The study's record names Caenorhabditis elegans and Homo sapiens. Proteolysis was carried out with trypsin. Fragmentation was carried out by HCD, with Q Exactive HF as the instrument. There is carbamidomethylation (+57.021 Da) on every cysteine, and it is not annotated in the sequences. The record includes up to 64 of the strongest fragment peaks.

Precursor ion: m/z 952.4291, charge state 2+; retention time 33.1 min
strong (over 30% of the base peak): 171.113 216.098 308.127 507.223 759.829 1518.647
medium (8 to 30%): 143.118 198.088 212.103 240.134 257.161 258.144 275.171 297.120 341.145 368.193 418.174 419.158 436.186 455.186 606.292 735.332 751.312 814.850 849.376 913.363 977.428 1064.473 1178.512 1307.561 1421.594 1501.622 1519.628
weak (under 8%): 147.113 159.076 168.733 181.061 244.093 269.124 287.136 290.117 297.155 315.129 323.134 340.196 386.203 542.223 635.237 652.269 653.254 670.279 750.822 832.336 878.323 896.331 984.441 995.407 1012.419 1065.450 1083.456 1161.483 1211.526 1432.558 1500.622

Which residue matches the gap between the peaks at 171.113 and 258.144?
The observed gap, 87.031, agrees with the residue mass of serine (S), 87.032.

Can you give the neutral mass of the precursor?
With 1.00728 as the proton mass, (m/z − 1.00728) × 2 = 1902.844 Da.

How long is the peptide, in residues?
A total of 17 residues.

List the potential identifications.
VASQPNENSQNEVAQ[+0.9840]CK 0.99

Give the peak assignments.
143.118: a2 | 147.113: y1 | 159.076: internal AS | 171.113: b2 | 198.088: internal SQ-18 | 212.103: internal PN | 216.098: internal SQ | 240.134: b3-18 | 244.093: internal NE | 258.144: b3 | 269.124: internal ASQ-18 | 287.136: internal ASQ | 290.117: y2-17 | 323.134: internal PNE-18 | 341.145: internal PNE | 368.193: b4-18 | 386.203: b4 | 418.174: y3-18 | 419.158: y3-17 | 436.186: y3 | 455.186: internal PNEN | 507.223: y4 | 542.223: internal PNENS | 606.292: y5 | 670.279: internal PNENSQ | 735.332: y6 | 750.822: y13-18^2+ | 751.312: y13-17^2+ | 759.829: y13^2+ | 814.850: y14-18^2+ | 849.376: y7 | 977.428: y8 | 1064.473: y9 | 1161.483: y10-17 | 1178.512: y10 | 1307.561: y11 | 1421.594: y12 | 1501.622: y13-17 | 1518.647: y13

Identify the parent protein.
UPF0375 protein C08F11.12 (C08F11.12, Q9U3R0, Caenorhabditis elegans), residues 72 to 88; number of other genes with the same peptide: 1.

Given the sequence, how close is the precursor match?
The theoretical m/z is 952.4262, which gives an error of +3.1 ppm.